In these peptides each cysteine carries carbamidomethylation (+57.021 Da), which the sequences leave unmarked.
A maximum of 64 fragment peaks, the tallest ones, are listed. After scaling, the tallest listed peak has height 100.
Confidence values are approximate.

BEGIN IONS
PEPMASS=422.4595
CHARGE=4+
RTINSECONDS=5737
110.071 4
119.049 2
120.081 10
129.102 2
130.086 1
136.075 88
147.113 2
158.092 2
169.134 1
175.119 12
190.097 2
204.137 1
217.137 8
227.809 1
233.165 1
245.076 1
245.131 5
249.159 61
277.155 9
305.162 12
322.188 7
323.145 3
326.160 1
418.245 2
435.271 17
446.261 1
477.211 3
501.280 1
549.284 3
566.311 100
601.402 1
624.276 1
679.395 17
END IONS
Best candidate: EDLHFLFSN(deam)HGEIK, probability 35%; EDLHFLFSNHGEIK with an M+1 precursor, probability 20%
A deamidated peptide is hard to tell from a heavier isotope of the unmodified one.
Fragment annotation (best match): y1 at 147.11, y4 at 446.26, b2 at 245.08, y1-H2O at 129.10, y1-NH3 at 130.09, b4-H2O at 477.21, b5-H2O at 624.28, Imm-H at 110.07, Imm-F at 120.08

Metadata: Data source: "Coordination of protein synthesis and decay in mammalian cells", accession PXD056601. Taxonomy: Mus musculus. Protease: trypsin. The spectra come from Orbitrap Exploris 480, and fragmentation was by HCD.